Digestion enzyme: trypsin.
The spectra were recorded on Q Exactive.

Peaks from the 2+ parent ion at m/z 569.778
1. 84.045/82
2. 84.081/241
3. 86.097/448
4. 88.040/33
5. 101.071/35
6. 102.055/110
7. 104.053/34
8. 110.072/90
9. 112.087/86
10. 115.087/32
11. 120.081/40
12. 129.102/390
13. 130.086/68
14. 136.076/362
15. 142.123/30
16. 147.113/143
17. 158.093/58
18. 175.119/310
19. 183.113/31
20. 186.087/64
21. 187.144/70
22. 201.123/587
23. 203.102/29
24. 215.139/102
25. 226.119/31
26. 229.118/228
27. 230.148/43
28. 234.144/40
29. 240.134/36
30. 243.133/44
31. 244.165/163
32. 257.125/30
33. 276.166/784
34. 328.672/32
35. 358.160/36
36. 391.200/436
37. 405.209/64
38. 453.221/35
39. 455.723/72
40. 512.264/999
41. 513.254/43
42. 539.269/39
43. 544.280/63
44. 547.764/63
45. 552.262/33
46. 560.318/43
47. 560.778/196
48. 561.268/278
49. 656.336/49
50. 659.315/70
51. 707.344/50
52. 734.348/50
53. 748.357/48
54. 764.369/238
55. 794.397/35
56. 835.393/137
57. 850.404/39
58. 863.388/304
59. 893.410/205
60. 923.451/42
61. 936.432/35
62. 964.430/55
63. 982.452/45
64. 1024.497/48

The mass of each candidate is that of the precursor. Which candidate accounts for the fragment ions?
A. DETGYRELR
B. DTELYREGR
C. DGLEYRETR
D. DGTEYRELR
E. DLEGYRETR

Answer: E

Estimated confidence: 99%
Ion assignments:
y8²⁺: 512.264
y2: 276.166
a2: 201.123
immonium L/I: 86.097
y6²⁺: 391.200
immonium Y: 136.076
y1: 175.119
b7: 863.388
precursor-NH3²⁺: 561.268
y6-NH3: 764.369
b2: 229.118
y7-NH3: 893.410
a7: 835.393
immonium E: 102.055
internal LE-CO: 215.139
immonium R-NH3: 112.087
immonium E-H2O: 84.045
y7²⁺: 455.723
y3: 405.209
y4-NH3: 544.280
y1-NH3: 158.093
b8: 964.430
b6: 734.348
y5-NH3: 707.344
internal LE: 243.133
b3: 358.160
a1: 88.040